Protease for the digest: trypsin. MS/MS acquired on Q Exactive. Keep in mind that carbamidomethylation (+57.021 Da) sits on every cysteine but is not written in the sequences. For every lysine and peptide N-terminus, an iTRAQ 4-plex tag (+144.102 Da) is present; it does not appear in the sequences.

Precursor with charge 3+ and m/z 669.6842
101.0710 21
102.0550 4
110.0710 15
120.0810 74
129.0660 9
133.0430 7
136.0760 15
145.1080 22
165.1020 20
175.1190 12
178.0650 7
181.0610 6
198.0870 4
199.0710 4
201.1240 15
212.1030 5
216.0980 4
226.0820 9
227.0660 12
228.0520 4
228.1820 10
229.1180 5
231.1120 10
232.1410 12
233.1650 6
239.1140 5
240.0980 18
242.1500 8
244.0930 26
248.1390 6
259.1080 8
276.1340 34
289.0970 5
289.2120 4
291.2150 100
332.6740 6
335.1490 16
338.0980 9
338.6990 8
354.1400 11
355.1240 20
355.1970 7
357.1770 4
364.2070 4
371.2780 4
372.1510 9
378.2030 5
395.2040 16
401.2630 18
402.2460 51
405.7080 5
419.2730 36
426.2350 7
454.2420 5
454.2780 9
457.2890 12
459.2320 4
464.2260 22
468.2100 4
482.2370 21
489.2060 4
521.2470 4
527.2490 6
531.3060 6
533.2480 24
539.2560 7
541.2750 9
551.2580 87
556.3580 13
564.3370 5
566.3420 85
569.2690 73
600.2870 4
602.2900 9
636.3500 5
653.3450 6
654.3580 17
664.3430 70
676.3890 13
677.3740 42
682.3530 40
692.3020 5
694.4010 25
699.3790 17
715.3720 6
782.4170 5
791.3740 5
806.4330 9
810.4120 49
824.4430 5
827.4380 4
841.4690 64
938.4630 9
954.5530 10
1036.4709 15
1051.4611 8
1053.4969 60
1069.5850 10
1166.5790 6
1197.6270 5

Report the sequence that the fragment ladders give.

The uncharged mass of the precursor at m/z 669.6842 (3+) is 2006.031 Da.

The y ladder begins at 19.018 (water plus a proton) and is read from the C-terminus:
y1 291.2150: +272.1972 = K(+144.10)
y2 419.2730: +128.0580 = Q
y3 566.3420: +147.0690 = F
y4 694.4010: +128.0590 = Q
y5 841.4690: +147.0680 = F
y6 954.5530: +113.0840 = L/I
y7 1069.5850: +115.0320 = D
From the last y ion up to MH+: 937.45 = a gap that this step does not resolve

Start at 1.007 (a proton) and follow the b series from the N-terminus:
b1 232.1410: +231.1337 = S with the terminal +144.10
b2 395.2040: +163.0630 = Y
b3 482.2370: +87.0330 = S
b4 569.2690: +87.0320 = S
b5 682.3530: +113.0840 = L/I
b6 810.4120: +128.0590 = Q
b7 938.4630: +128.0510 = Q
b8 1053.4969: +115.0339 = D
b9 1166.5790: +113.0821 = L/I

So the match is SYSSLQQDIFQFQK, and its mass works out to 2006.035 Da. The mass differences alone cannot distinguish L from I.

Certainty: very strong, 99%
Peak identities:
ion	m/z
y_1	291.2150
y_2	419.2730
y_3	566.3420
y_4	694.4010
y_5	841.4690
y_6	954.5530
y_7	1069.5850
b_1	232.1410
b_2	395.2040
b_3	482.2370
b_4	569.2690
b_5	682.3530
b_6	810.4120
b_7	938.4630
b_8	1053.4969
b_9	1166.5790
y_2-18	401.2630
y_2-17	402.2460
y_4-18	676.3890
y_4-17	677.3740
y_5-17	824.4430
b_3-18	464.2260
b_4-18	551.2580
b_5-18	664.3430
b_8-17	1036.4709
a_3	454.2420
a_4	541.2750
a_5	654.3580
a_6	782.4170
internal SL	201.1240
internal QD-28	216.0980
internal DI	229.1180
internal LQ	242.1500
internal QD	244.0930
internal FQ-28	248.1390
internal FQ	276.1340
internal QDI	357.1770
internal QQD	372.1510
immonium Q	101.0710
immonium F	120.0810
immonium Y	136.0760
tag ion	145.1080